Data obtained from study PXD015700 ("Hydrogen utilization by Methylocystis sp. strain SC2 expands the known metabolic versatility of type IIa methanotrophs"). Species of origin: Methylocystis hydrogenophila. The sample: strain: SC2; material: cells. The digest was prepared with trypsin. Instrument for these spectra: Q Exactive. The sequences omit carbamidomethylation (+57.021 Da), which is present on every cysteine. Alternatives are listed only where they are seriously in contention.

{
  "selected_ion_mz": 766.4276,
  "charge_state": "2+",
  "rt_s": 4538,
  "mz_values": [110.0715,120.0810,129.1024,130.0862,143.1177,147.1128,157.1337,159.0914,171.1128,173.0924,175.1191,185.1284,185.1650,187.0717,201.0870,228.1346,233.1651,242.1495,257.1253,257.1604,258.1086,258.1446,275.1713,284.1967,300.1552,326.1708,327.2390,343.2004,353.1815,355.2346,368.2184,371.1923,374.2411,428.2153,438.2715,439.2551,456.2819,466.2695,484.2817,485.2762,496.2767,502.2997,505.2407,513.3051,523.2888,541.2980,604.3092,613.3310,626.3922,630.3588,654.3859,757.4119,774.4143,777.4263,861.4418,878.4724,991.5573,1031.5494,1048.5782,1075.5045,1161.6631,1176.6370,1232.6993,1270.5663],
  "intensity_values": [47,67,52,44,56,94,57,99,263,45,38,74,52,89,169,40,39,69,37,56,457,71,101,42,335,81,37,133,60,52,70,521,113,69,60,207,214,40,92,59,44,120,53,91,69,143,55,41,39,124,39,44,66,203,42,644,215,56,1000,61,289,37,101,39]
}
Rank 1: not identified